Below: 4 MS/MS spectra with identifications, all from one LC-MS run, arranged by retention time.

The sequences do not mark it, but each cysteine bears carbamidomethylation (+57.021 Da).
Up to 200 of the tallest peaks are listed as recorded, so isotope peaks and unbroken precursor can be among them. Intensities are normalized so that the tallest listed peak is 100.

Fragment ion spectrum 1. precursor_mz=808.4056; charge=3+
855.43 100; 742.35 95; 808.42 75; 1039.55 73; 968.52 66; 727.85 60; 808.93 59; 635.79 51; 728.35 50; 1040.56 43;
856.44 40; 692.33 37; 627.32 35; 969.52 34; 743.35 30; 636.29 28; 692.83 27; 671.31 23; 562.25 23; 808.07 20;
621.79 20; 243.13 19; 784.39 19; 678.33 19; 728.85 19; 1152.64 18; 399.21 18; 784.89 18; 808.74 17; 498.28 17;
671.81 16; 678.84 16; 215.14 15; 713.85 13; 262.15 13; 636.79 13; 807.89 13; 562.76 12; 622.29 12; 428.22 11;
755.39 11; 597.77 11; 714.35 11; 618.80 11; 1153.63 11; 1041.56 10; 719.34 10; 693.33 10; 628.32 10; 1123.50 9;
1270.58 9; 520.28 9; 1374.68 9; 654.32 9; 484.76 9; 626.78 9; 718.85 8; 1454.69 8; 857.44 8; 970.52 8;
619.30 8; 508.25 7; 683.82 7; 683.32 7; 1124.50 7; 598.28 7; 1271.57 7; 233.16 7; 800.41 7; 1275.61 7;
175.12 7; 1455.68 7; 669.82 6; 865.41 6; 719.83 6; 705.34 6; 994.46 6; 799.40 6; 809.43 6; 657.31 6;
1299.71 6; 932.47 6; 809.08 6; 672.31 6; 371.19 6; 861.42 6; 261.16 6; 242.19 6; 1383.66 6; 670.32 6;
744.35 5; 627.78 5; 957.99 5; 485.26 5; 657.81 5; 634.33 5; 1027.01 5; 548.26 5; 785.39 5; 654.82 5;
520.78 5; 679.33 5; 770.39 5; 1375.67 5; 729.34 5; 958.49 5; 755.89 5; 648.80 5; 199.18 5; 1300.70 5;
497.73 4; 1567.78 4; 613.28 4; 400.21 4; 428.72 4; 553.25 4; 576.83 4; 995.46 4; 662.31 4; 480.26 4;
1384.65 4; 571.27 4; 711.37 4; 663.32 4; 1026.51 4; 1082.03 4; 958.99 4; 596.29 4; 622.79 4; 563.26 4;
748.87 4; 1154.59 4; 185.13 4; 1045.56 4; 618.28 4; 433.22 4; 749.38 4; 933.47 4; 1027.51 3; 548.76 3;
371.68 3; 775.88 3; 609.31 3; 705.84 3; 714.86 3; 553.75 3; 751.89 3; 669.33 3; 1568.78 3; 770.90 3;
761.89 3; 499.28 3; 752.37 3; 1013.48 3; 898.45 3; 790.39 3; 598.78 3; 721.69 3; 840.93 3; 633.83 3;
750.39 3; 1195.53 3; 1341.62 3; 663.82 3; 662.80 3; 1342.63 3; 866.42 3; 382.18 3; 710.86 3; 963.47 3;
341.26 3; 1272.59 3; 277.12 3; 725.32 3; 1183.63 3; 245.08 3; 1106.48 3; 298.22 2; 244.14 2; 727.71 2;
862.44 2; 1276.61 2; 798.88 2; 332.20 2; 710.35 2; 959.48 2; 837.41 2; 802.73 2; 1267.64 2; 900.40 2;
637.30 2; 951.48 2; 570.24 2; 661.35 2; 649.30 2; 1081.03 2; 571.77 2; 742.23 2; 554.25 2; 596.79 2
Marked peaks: 175.12 -> y1 +R; 262.15 -> y2 +S; 399.21 -> y3 +H; 498.28 -> y4 +V; 627.32 -> y5 +E; 742.35 -> y6 +D; 371.68 -> y6++; 855.43 -> y7 +I; 428.22 -> y7++; 968.52 -> y8 +L; 484.76 -> y8++; 1039.55 -> y9 +A; 520.28 -> y9++; 1152.64 -> y10 +L; 576.83 -> y10++; 1299.71 -> y11 +F; 957.99 -> y16++; 1026.51 -> y17++ +H; 243.13 -> b2 +IE; 371.19 -> b3 +Q; 508.25 -> b4 +H; 865.41 -> b7 +KND; 433.22 -> b7++; 994.46 -> b8 +E; 497.73 -> b8++; 1123.50 -> b9 +E; 562.25 -> b9++; 1270.58 -> b10 +F; 635.79 -> b10++; 1383.66 -> b11 +L; 692.33 -> b11++; 1454.69 -> b12 +A; 727.85 -> b12++; 1567.78 -> b13 +L; 784.39 -> b13++; 840.93 -> b14++ +I; 898.45 -> b15++ +D; 1081.03 -> b18++ +EVH; 244.14 -> y2-H2O; 382.18 -> y3-NH3; 609.31 -> y5-H2O; 725.32 -> y6-NH3; 837.41 -> y7-H2O; 951.48 -> y8-NH3; 770.39 -> y13-H2O++; 1082.03 -> y18-NH3++; 1106.48 -> b9-NH3; 553.25 -> b9-H2O++; 626.78 -> b10-H2O++; 683.32 -> b11-H2O++; 683.82 -> b11-NH3++; 718.85 -> b12-H2O++; 719.34 -> b12-NH3++; 775.88 -> b13-NH3++; 215.14 -> a2; 480.26 -> a4; 808.07 -> precursor+++; 185.13 -> LA internal; 233.16 -> FL-CO internal; 245.08 -> DE internal; 261.16 -> FL internal; 277.12 -> EF internal; 332.20 -> FLA internal; 400.21 -> y3 isotope; 428.72 -> y7++ isotope; 485.26 -> y8++ isotope; 499.28 -> y4 isotope; 553.75 -> b9-H2O++ isotope; 554.25 -> b9-H2O++ 2nd isotope; 562.76 -> b9++ isotope; 563.26 -> b9++ 2nd isotope; 628.32 -> y5 isotope; 636.29 -> b10++ isotope; 636.79 -> b10++ 2nd isotope; 692.83 -> b11++ isotope; 693.33 -> b11++ 2nd isotope; 728.35 -> b12++ isotope; 728.85 -> b12++ 2nd isotope; 743.35 -> y6 isotope; 744.35 -> y6 2nd isotope; 770.90 -> y13-H2O++ isotope; 784.89 -> b13++ isotope; 785.39 -> b13++ 2nd isotope; 856.44 -> y7 isotope; 857.44 -> y7 2nd isotope; 866.42 -> b7 isotope; 958.49 -> y16++ isotope; 958.99 -> y16++ 2nd isotope; 969.52 -> y8 isotope; 970.52 -> y8 2nd isotope; 995.46 -> b8 isotope; 1027.01 -> y17++ isotope; 1027.51 -> y17++ 2nd isotope; 1040.56 -> y9 isotope; 1041.56 -> y9 2nd isotope; 1124.50 -> b9 isotope; 1153.63 -> y10 isotope; 1300.70 -> y11 isotope; 1384.65 -> b11 isotope; 1568.78 -> b13 isotope
Hits:
1) IEQHKNDEEFLALIDEVHSR with an M+1 precursor | 99%
Share of listed intensity explained: 67% | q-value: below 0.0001

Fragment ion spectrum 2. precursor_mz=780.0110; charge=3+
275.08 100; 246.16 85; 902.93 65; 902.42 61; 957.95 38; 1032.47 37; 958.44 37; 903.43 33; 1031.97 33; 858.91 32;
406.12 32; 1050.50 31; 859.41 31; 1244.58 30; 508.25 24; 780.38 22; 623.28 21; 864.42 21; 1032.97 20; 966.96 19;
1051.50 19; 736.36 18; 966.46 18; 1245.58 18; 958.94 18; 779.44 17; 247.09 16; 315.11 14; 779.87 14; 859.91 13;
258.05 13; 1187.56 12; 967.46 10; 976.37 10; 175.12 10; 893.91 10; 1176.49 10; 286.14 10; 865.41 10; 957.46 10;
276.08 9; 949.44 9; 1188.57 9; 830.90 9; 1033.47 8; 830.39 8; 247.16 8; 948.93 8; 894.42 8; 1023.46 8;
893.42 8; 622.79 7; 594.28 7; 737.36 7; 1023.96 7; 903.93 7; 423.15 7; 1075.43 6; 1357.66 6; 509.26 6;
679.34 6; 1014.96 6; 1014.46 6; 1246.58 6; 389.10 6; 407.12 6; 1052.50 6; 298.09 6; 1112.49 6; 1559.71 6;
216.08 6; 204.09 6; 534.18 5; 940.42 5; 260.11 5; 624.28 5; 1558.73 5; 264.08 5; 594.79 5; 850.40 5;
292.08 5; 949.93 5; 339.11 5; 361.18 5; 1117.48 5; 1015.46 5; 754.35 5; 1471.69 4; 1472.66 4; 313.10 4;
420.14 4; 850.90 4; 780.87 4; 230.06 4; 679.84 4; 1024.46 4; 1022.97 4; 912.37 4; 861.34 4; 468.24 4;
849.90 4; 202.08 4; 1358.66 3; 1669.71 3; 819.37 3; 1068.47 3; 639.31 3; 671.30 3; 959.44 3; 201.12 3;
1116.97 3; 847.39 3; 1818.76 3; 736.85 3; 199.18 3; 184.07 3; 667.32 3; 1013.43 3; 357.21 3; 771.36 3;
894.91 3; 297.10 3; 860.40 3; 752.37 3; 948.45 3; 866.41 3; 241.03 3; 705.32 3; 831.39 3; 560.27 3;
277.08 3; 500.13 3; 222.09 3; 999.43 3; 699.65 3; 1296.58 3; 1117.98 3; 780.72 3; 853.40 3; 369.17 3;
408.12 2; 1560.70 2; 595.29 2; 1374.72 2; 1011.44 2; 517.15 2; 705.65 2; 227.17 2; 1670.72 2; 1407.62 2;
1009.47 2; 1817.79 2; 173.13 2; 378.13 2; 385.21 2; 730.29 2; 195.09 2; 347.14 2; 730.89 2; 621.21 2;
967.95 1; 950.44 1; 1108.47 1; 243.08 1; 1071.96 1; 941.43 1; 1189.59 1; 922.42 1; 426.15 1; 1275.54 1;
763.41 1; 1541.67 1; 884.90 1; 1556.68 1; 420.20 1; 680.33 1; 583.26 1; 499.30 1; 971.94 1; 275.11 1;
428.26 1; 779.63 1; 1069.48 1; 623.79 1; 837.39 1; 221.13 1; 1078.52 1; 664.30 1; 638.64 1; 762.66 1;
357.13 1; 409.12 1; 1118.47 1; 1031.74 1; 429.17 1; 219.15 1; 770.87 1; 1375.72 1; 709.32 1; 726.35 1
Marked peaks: 175.12 -> y1 +R; 246.16 -> y2 +A; 361.18 -> y3 +D; 508.25 -> y4 +F; 623.28 -> y5 +D; 736.36 -> y6 +I; 864.42 -> y7 +Q; 1050.50 -> y8 +W; 1187.56 -> y9 +H; 594.28 -> y9++; 1244.58 -> y10 +G; 622.79 -> y10++; 1357.66 -> y11 +I; 679.34 -> y11++; 1558.73 -> y13 +SN; 830.39 -> y14++ +T; 858.91 -> y15++ +G; 902.42 -> y16++ +S; 966.46 -> y17++ +Q; 1031.97 -> y18++ +M; 275.08 -> b2 +NC; 406.12 -> b3 +M; 534.18 -> b4 +Q; 621.21 -> b5 +S; 847.39 -> y7-NH3; 770.87 -> y13-H2O++; 771.36 -> y13-NH3++; 849.90 -> y15-H2O++; 893.42 -> y16-H2O++; 893.91 -> y16-NH3++; 957.46 -> y17-H2O++; 957.95 -> y17-NH3++; 1022.97 -> y18-H2O++; 1023.46 -> y18-NH3++; 258.05 -> b2-NH3; 389.10 -> b3-NH3; 517.15 -> b4-NH3; 1075.43 -> b10-H2O; 247.09 -> a2; 378.13 -> a3; 184.07 -> SN-H2O internal; 195.09 -> GH internal; 202.08 -> SN internal; 260.11 -> MQ internal; 264.08 -> CM-CO internal; 292.08 -> CM internal; 347.14 -> MQS internal; 420.14 -> CMQ internal; 247.16 -> y2 isotope; 276.08 -> b2 isotope; 407.12 -> b3 isotope; 509.26 -> y4 isotope; 624.28 -> y5 isotope; 679.84 -> y11++ isotope; 680.33 -> y11++ 2nd isotope; 737.36 -> y6 isotope; 830.90 -> y14++ isotope; 850.40 -> y15-H2O++ isotope; 859.41 -> y15++ isotope; 859.91 -> y15++ 2nd isotope; 894.42 -> y16-NH3++ isotope; 894.91 -> y16-NH3++ 2nd isotope; 902.93 -> y16++ isotope; 903.43 -> y16++ 2nd isotope; 903.93 -> y16++ 3rd isotope; 958.44 -> y17-NH3++ isotope; 958.94 -> y17-NH3++ 2nd isotope; 959.44 -> y17-NH3++ 3rd isotope; 966.96 -> y17++ isotope; 967.46 -> y17++ 2nd isotope; 967.95 -> y17++ 3rd isotope; 1023.96 -> y18-NH3++ isotope; 1024.46 -> y18-NH3++ 2nd isotope; 1032.47 -> y18++ isotope; 1032.97 -> y18++ 2nd isotope; 1033.47 -> y18++ 3rd isotope; 1051.50 -> y8 isotope; 1052.50 -> y8 2nd isotope; 1245.58 -> y10 isotope; 1246.58 -> y10 2nd isotope; 1358.66 -> y11 isotope
Hits:
1) NCMQSGTSNIGHWQIDFDAR with an M+1 precursor | 99%
Share of listed intensity explained: 73% | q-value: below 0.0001

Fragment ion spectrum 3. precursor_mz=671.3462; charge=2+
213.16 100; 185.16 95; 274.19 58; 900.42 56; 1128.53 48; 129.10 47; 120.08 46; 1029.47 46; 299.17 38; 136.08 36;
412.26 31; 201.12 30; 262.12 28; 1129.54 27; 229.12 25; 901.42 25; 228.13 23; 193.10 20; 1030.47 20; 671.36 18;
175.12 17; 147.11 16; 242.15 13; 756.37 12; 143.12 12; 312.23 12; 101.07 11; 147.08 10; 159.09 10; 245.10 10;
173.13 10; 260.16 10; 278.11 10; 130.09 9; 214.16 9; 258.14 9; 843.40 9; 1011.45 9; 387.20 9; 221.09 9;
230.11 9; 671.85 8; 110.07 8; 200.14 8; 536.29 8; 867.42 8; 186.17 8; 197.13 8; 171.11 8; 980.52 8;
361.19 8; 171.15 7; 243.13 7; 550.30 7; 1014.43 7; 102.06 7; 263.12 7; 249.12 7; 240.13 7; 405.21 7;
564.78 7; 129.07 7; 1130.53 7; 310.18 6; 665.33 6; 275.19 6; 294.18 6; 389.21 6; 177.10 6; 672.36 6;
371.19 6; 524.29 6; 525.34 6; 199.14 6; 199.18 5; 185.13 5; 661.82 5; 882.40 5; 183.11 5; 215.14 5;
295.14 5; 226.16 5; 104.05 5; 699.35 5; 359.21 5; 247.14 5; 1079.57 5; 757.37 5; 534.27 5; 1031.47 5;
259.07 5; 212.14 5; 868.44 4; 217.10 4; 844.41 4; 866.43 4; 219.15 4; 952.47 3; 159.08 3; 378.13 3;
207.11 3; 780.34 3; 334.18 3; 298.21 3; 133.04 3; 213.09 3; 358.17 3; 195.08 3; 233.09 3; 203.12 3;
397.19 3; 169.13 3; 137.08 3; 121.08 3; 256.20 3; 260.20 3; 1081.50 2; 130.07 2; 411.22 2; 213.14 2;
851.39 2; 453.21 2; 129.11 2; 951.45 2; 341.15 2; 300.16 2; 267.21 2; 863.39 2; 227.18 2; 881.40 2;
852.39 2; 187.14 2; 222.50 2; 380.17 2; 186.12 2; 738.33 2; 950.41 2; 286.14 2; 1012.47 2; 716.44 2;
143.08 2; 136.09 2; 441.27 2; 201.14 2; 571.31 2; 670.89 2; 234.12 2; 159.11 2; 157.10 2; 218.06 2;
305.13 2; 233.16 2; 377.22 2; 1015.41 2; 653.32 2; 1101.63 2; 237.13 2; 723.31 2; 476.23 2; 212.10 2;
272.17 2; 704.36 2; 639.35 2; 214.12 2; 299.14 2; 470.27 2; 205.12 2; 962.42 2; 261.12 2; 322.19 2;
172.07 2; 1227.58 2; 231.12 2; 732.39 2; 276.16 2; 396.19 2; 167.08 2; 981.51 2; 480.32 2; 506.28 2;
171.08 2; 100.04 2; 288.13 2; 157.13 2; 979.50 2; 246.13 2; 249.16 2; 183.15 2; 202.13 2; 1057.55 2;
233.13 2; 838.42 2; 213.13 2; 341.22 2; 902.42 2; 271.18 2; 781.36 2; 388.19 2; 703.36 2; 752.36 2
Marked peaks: 175.12 -> y1 +R; 274.19 -> y2 +V; 389.21 -> y3 +D; 536.29 -> y4 +F; 699.35 -> y5 +Y; 756.37 -> y6 +G; 843.40 -> y7 +S; 900.42 -> y8 +G; 1029.47 -> y9 +E; 1128.53 -> y10 +V; 213.16 -> b2 +LV; 312.23 -> b3 +V; 441.27 -> b4 +E; 952.47 -> b9; 882.40 -> y8-H2O; 1011.45 -> y9-H2O; 185.16 -> a2; 171.15 -> VV-CO internal; 193.10 -> GY-CO internal; 199.14 -> VV internal; 201.12 -> VE-CO internal; 221.09 -> GY internal; 229.12 -> VE internal; 286.14 -> VEG internal; 102.06 -> imm E; 120.08 -> imm F; 129.11 -> imm R; 136.08 -> imm Y; 121.08 -> imm F isotope; 137.08 -> imm Y isotope; 186.17 -> a2 isotope; 202.13 -> VE-CO internal isotope; 214.16 -> b2 isotope; 275.19 -> y2 isotope; 757.37 -> y6 isotope; 901.42 -> y8 isotope; 1030.47 -> y9 isotope; 1031.47 -> y9 2nd isotope; 1129.54 -> y10 isotope
Hits:
1) LVVEGSGYFDVR with an M+1 precursor | 99%
Share of listed intensity explained: 50% | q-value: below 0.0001

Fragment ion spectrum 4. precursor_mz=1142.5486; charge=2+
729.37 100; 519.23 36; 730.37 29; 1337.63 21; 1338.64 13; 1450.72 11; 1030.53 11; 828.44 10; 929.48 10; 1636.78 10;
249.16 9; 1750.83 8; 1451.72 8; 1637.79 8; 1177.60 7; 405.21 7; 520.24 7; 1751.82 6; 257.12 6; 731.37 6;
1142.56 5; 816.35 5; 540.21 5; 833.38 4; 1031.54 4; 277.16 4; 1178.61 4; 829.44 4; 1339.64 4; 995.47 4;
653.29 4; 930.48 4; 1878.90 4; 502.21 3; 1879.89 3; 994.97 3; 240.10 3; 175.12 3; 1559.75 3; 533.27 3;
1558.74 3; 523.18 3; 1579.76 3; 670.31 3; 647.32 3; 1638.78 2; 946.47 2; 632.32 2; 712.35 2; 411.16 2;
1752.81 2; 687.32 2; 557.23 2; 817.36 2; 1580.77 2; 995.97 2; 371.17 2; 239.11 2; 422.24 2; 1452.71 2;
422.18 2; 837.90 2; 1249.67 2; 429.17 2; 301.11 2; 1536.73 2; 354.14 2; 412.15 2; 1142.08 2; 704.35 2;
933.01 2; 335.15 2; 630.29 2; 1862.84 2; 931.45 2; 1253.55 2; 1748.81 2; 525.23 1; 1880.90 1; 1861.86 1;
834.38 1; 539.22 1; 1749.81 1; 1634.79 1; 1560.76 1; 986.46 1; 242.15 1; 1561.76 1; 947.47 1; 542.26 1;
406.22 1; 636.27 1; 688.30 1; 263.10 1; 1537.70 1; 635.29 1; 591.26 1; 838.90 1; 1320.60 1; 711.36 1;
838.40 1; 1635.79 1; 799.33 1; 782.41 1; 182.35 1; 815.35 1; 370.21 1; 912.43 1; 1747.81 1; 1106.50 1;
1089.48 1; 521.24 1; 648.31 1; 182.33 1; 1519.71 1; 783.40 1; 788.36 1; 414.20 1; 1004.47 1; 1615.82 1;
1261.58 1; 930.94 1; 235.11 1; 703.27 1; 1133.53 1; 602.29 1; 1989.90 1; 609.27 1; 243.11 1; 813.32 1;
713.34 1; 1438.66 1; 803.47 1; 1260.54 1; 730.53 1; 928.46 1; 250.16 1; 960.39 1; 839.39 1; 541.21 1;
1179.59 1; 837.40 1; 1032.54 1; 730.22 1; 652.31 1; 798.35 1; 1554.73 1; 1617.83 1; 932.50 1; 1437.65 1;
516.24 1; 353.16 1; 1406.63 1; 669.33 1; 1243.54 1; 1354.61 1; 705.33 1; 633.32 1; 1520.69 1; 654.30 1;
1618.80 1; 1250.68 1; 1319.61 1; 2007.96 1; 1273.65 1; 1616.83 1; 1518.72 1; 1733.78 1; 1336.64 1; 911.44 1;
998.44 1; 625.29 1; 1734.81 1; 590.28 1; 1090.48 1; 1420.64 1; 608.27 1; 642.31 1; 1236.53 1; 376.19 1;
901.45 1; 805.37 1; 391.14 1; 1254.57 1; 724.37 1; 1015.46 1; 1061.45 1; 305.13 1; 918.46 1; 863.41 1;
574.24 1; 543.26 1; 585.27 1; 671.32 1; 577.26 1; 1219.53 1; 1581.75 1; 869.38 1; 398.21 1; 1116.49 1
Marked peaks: 175.12 -> y1 +R; 335.15 -> y2 +C; 422.18 -> y3 +S; 519.23 -> y4 +P; 632.32 -> y5 +L; 729.37 -> y6 +P; 828.44 -> y7 +V; 929.48 -> y8 +T; 1030.53 -> y9 +T; 1177.60 -> y10 +F; 1337.63 -> y11 +C; 1450.72 -> y12 +I; 1579.76 -> y13 +E; 1636.78 -> y14 +G; 1750.83 -> y15 +N; 1878.90 -> y16 +Q; 277.16 -> b2 +YI; 405.21 -> b3 +Q; 533.27 -> b4 +Q; 647.32 -> b5 +N; 833.38 -> b7 +GE; 946.47 -> b8 +I; 1106.50 -> b9 +C; 1253.55 -> b10 +F; 1354.61 -> b11 +T; 1554.73 -> b13 +TV; 502.21 -> y4-NH3; 711.36 -> y6-H2O; 712.35 -> y6-NH3; 1320.60 -> y11-NH3; 1861.86 -> y16-NH3; 930.94 -> y16-H2O++; 1989.90 -> y17-NH3; 994.97 -> y17-H2O++; 630.29 -> b5-NH3; 687.32 -> b6-NH3; 816.35 -> b7-NH3; 928.46 -> b8-H2O; 1236.53 -> b10-NH3; 1437.65 -> b12-H2O; 1536.73 -> b13-H2O; 1537.70 -> b13-NH3; 249.16 -> a2; 918.46 -> a8; 242.15 -> IQ internal; 243.11 -> QN internal; 257.12 -> QQ internal; 301.11 -> NGE internal; 370.21 -> IQQ internal; 371.17 -> QQN internal; 414.20 -> NGEI internal; 429.17 -> QNGE internal; 250.16 -> a2 isotope; 406.22 -> b3 isotope; 520.24 -> y4 isotope; 521.24 -> y4 2nd isotope; 633.32 -> y5 isotope; 730.37 -> y6 isotope; 731.37 -> y6 2nd isotope; 817.36 -> b7-NH3 isotope; 829.44 -> y7 isotope; 834.38 -> b7 isotope; 930.48 -> y8 isotope; 947.47 -> b8 isotope; 995.47 -> y17-H2O++ isotope; 995.97 -> y17-H2O++ 2nd isotope; 1031.54 -> y9 isotope; 1032.54 -> y9 2nd isotope; 1178.61 -> y10 isotope; 1338.64 -> y11 isotope; 1339.64 -> y11 2nd isotope; 1451.72 -> y12 isotope; 1580.77 -> y13 isotope; 1637.79 -> y14 isotope; 1638.78 -> y14 2nd isotope; 1751.82 -> y15 isotope; 1752.81 -> y15 2nd isotope; 1879.89 -> y16 isotope; 1880.90 -> y16 2nd isotope
Hits:
1) YIQQNGEICFTTVPLPSCR with an M+1 precursor | 99%
Share of listed intensity explained: 78% | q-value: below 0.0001

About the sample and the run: The sample was sourced from Psylliodes chrysocephalus. The sample: material: whole body, adult females (pool of 4). The protein sample was treated with trypsin for digestion. Spectra were acquired by HCD fragmentation; the instrument was Q Exactive.